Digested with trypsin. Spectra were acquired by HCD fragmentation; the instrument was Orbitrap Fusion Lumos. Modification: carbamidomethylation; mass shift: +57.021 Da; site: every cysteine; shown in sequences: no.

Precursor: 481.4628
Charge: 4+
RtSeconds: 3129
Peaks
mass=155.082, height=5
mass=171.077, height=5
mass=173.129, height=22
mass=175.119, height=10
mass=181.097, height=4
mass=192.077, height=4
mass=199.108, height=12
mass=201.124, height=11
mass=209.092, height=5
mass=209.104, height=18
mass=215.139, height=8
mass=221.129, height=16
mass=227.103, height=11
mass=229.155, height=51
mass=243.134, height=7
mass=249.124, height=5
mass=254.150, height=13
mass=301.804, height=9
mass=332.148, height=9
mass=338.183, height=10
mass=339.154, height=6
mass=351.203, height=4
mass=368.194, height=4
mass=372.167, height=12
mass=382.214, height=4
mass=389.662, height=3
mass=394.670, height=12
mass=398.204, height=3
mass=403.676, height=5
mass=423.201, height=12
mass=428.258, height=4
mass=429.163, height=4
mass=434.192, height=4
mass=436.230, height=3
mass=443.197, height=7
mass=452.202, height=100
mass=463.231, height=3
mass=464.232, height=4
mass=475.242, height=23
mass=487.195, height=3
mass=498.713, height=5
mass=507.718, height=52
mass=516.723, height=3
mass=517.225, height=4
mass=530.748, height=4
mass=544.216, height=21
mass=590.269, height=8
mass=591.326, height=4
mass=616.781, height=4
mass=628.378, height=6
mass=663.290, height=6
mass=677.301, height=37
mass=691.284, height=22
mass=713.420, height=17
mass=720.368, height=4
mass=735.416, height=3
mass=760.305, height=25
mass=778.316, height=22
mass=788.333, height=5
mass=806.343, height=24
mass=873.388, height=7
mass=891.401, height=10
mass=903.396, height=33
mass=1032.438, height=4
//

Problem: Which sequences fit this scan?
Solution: {"AHYDGFSLEPESDHYR": "99%"}

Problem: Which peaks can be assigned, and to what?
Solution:
175.119 y1
338.183 y2
475.242 y3
590.269 y4
677.301 y5
339.154 y5^2
806.343 y6
403.676 y6^2
903.396 y7
452.202 y7^2
301.804 y7^3
1032.438 y8
516.723 y8^2
616.781 y10^2
209.104 b2
372.167 b3
487.195 b4
544.216 b5
691.284 b6
778.316 b7
389.662 b7^2
891.401 b8
788.333 y6-18
394.670 y6-18^2
443.197 y7-18^2
507.718 y8-18^2
760.305 b7-18
873.388 b8-18
663.290 a6
173.129 int SL-28
199.108 int EP-28
201.124 int SL
209.092 int EP-18
215.139 int LE-28
227.103 int EP
243.134 int LE
429.163 int PESD
517.225 y8^2 M+1

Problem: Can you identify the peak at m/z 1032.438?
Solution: m/z 1032.438 corresponds to y8, i.e. the last 8 residues (EPESDHYR), charge 1+.

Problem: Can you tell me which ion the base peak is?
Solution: You are looking at y7^2 at m/z 452.202, which corresponds to the last 7 residues (PESDHYR), charge 2+.

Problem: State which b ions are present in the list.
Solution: b2, b3, b4, b5, b6, b7 and b8.

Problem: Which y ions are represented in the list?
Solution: y1, y2, y3, y4, y5, y6, y7, y8 and y10.